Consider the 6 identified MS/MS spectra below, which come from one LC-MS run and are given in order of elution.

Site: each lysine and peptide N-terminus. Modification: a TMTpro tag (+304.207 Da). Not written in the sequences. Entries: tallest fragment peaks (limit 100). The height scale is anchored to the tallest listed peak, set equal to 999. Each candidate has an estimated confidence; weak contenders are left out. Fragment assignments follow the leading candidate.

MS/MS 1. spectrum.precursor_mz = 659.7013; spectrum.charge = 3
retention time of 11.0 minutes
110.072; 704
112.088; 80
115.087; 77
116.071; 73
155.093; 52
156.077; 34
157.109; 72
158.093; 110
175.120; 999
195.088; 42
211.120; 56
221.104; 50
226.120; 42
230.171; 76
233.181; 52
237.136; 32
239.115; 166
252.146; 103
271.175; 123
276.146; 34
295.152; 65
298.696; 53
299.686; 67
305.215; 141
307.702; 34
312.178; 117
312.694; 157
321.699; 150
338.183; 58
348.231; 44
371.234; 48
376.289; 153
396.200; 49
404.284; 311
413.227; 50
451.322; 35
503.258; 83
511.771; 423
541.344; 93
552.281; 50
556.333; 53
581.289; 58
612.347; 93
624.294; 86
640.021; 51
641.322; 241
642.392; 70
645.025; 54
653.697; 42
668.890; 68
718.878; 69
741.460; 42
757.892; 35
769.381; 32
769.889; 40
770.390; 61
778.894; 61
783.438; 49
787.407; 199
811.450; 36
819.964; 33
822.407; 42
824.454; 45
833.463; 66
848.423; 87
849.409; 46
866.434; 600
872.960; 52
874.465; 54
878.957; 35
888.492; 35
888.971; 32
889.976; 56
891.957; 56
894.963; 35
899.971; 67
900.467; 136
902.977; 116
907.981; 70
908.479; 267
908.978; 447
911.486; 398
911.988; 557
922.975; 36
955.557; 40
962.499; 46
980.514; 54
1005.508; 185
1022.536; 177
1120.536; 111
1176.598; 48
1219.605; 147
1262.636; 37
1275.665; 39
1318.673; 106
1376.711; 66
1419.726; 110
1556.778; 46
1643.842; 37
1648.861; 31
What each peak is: y1 +R 175.120, y2 +H 312.178, y3 +T 413.227, y5 +PM 641.322, y6 +Q 769.381, y7 +P 866.434, y8 +R 1022.536, y8^2 511.771, y12^2 718.878, y13^2 +H 787.407, b1 +V 404.284, b2 +H 541.344, b2^2 271.175, b3 +T 642.392, b3^2 321.699, b4 +V 741.460, b4^2 371.234, b6 +VD 955.557, b7^2 +R 556.333, b9^2 +PQ 668.890, b12^2 +PMT 833.463, y1-H2O 157.109, y1-NH3 158.093, y2-NH3 295.152, y3-NH3 396.200, y5-NH3 624.294, y7-H2O 848.423, y7-NH3 849.409, y8-NH3 1005.508, y8-NH3^2 503.258, y9-NH3 1120.536, y10-NH3 1219.605, y11-NH3 1318.673, y12-NH3 1419.726, y13-NH3 1556.778, y13-NH3^2 778.894, b3-H2O^2 312.694, b12-H2O^2 824.454, a1 376.289, parent-H2O^3 653.697, int. HT-CO 211.120, int. HT-H2O 221.104, int. PQ 226.120, int. HT 239.115, int. HTV 338.183, imm. H 110.072, imm. R-NH3 112.088, whole tag 305.215
Best hit: VHTVVDRPQPMTHR (0.99)
Calculated monoisotopic mass: 1976.0699 Da | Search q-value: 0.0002 | Organism: Mus musculus | Order taken from the database: V5-D6, P10-M11

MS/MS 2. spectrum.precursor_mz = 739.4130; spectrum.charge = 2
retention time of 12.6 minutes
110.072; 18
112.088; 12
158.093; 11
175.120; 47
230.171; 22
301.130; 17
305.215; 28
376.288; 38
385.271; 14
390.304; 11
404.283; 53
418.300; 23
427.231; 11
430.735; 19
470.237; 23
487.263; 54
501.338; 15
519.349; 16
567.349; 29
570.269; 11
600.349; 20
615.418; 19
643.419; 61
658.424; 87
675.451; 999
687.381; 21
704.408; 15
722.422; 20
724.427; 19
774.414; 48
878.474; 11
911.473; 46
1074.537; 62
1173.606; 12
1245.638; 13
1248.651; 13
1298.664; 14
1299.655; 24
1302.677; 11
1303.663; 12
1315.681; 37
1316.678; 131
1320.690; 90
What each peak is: y1 +R 175.120, y5 487.263, y6 +L 600.349, y7 +S 687.381, y8 +S 774.414, y9 +H 911.473, y10 +Y 1074.537, b1 +V 404.283, b2 +Y 567.349, b3 +H 704.408, b5 +SS 878.474, y1-NH3 158.093, y5-NH3 470.237, b5-H2O^2 430.735, a1 376.288, imm. H 110.072, imm. R-NH3 112.088, whole tag 305.215
Best hit: VYHSSLPASGR (0.99)
Calculated monoisotopic mass: 1476.8010 Da | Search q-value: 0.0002 | Organism: Mus musculus | Order taken from the database: P7-G10

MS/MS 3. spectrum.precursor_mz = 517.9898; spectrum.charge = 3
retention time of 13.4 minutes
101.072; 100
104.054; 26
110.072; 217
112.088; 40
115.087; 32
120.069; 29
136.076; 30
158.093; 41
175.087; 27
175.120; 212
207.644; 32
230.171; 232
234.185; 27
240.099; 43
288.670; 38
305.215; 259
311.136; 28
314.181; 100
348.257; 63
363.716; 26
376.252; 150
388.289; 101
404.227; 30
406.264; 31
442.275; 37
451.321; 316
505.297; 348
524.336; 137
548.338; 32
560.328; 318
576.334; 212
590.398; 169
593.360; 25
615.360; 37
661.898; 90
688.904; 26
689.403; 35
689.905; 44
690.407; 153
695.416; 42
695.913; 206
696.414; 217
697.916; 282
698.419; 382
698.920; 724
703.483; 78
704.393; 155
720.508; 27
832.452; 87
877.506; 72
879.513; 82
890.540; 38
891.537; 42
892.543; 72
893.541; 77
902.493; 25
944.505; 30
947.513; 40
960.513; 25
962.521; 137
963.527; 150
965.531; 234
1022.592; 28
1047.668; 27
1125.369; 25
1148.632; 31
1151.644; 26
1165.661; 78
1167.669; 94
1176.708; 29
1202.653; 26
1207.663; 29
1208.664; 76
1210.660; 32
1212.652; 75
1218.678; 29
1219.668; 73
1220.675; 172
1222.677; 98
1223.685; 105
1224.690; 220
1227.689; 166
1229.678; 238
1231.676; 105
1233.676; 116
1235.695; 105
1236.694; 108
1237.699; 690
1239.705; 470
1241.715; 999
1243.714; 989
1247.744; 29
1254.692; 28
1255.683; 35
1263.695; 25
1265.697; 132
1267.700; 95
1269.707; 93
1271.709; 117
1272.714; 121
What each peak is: y1 +K 451.321, y3 +LR 720.508, y6 +AQQ 1047.668, y6^2 524.336, y7 +E 1176.708, b1 +A 376.252, b2 +E 505.297, b3 +A 576.334, b4 +Q 704.393, b5 +Q 832.452, y2-NH3 590.398, y3-NH3 703.483, a1 348.257, a3 548.338, imm. Q 101.072, imm. R-NH3 112.088, whole tag 305.215
Best hit: AEAQQLRK (0.90)
Calculated monoisotopic mass: 1550.9390 Da | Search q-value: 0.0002 | Organism: Mus musculus | Order taken from the database: L6-R7

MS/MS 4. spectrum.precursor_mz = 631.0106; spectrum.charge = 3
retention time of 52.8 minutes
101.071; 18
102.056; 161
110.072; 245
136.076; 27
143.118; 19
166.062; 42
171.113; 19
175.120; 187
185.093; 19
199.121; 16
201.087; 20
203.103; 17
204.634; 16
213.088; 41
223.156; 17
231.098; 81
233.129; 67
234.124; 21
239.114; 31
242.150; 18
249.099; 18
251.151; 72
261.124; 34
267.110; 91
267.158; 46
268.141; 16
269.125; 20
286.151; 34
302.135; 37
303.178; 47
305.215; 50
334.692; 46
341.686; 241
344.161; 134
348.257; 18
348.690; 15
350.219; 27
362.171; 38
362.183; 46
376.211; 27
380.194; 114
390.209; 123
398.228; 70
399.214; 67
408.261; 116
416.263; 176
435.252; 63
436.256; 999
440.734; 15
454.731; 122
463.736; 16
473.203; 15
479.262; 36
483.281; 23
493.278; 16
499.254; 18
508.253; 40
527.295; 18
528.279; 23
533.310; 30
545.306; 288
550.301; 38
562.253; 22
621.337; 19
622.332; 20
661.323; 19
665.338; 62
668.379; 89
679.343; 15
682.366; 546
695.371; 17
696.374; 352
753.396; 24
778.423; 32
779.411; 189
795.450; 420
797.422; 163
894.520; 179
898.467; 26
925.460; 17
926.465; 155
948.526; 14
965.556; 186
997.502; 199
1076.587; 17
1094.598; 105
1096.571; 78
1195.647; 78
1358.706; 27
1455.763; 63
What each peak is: y1 +R 175.120, y2 +Q 303.178, y3 +I 416.263, y4 +E 545.306, y5 +H 682.366, y5^2 341.686, y6 +I 795.450, y6^2 398.228, y7 +V 894.520, y8 +A 965.556, y8^2 483.281, y9 +E 1094.598, y10 +T 1195.647, y11 +Y 1358.706, y12 +P 1455.763, b1 +M 436.256, b2 +P 533.310, b3 +Y 696.374, b4 +T 797.422, b5 +E 926.465, b6 +A 997.502, b7 +V 1096.571, y2-NH3 286.151, y4-H2O 527.295, y4-NH3 528.279, y5-NH3 665.338, y6-NH3 778.423, y8-NH3 948.526, y9-H2O 1076.587, b4-H2O 779.411, a1 408.261, a3 668.379, a5 898.467, int. AV-CO 143.118, int. AV 171.113, int. EA 201.087, int. TE-CO 203.103, int. TE-H2O 213.088, int. IH-CO 223.156, int. TE 231.098, int. PY-CO 233.129, int. HE-CO 239.114, int. IQ 242.150, int. HE-H2O 249.099, int. IH 251.151, int. PY 261.124, int. HE 267.110, int. TEA 302.135, int. PYT-H2O 344.161, int. VIH 350.219, int. PYT 362.171, int. IHE-H2O 362.183, int. IHE 380.194, int. VIHE 479.262, int. IHEI 493.278, int. HEIQ 508.253, int. PYTEA 562.253, int. PYTEAV 661.323, imm. Q 101.071, imm. E 102.056, imm. H 110.072, imm. Y 136.076, whole tag 305.215
Best hit: MPYTEAVIHEIQR (0.99)
Calculated monoisotopic mass: 1889.9994 Da | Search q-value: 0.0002 | Order taken from the database: none

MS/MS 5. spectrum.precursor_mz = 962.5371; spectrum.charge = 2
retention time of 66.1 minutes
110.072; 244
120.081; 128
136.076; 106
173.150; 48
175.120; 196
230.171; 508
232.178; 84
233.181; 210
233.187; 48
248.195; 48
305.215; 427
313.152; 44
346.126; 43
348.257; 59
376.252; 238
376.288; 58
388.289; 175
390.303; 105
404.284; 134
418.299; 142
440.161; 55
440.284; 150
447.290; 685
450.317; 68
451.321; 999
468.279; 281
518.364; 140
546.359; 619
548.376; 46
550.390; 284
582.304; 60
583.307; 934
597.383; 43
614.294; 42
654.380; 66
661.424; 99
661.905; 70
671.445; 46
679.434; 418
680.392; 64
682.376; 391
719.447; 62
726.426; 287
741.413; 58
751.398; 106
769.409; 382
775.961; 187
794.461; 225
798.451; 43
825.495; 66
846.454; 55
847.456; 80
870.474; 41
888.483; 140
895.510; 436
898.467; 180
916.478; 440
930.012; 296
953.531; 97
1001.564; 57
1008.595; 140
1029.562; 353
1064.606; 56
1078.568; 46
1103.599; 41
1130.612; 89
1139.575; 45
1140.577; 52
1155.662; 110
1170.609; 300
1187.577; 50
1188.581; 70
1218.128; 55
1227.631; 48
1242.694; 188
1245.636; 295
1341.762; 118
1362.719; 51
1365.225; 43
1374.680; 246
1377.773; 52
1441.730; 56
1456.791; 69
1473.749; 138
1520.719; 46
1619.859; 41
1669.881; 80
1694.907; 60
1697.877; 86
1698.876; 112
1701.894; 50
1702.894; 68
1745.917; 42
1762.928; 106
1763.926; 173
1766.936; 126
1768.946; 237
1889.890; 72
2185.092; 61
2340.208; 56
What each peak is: y1 +K 451.321, y2 +V 550.390, y3 +E 679.434, y4 +D 794.461, y5 +T 895.510, y6 +I 1008.595, y7 +F 1155.662, y8 +S 1242.694, y9 +V 1341.762, y10 +D 1456.791, b1 +Y 468.279, b2 +D 583.307, b3 +V 682.376, b4 +S 769.409, b5 +F 916.478, b6 +I 1029.562, b7 +T 1130.612, b8 +D 1245.636, b9 +E 1374.680, b10 +V 1473.749, y3-H2O 661.424, b4-H2O 751.398, b5-H2O 898.467, b8-H2O 1227.631, a1 440.284, a3 654.380, a4 741.413, a5 888.483, a6 1001.564, parent-H2O^2 953.531, int. TDE 346.126, imm. F 120.081, imm. Y 136.076, whole tag 305.215
Best hit: YDVSFITDEVK (0.99)
Calculated monoisotopic mass: 1923.0486 Da | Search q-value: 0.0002 | Organism: Mus musculus | Order taken from the database: none

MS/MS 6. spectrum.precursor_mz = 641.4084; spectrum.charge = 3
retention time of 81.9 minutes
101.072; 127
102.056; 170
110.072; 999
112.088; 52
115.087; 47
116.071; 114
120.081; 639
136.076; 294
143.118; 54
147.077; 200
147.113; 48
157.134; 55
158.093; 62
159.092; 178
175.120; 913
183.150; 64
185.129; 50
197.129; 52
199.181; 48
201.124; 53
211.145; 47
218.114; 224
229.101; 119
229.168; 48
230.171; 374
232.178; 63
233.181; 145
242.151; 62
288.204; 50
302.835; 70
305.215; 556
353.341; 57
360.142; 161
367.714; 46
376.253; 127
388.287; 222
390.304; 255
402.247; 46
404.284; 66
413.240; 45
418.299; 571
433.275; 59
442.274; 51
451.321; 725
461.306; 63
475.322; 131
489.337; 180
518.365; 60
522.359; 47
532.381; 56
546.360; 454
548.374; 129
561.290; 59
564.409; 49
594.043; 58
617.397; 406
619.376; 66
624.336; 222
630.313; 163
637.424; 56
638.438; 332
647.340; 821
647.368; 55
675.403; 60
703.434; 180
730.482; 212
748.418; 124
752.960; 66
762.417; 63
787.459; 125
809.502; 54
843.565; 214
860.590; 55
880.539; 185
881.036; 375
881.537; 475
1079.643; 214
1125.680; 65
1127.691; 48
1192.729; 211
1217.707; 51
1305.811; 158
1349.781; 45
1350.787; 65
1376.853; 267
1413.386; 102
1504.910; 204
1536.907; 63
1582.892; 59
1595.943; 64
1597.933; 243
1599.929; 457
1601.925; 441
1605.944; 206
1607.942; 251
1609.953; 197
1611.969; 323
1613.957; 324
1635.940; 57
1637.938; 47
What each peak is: y1 +R 175.120, y2 +L 288.204, y5 +PMM 647.340, y6 +K 1079.643, y7 +L 1192.729, y8 +I 1305.811, y9 +A 1376.853, y10 +Q 1504.910, y10^2 752.960, b1 +L 418.299, b2 +Q 546.360, b3 +A 617.397, b4 +I 730.482, b5 +L 843.565, b6^2 +K 638.438, y1-NH3 158.093, y5-NH3 630.313, a1 390.304, a2 518.365, int. PMM 360.142, imm. Q 101.072, imm. R-NH3 112.088, whole tag 305.215
Best hit: LQAILKPMMLR (0.99)
Calculated monoisotopic mass: 1921.1866 Da | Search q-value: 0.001 | Order taken from the database: P7-M9

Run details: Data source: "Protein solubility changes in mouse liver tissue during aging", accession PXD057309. Species: Mus musculus. Liver fractions run on short gels, in-gel trypsin digestion, TMT 18-plex labelling, pooled, basic pH reverse-phase offline fractionation, nano C18 acidic LC-MS/MS (90 min) in data-dependent HCD mode. The sample: run type: fraction series; material: liver; fraction: 40. The protease used was trypsin. Which instrument and fragmentation? Orbitrap Exploris 480 and HCD.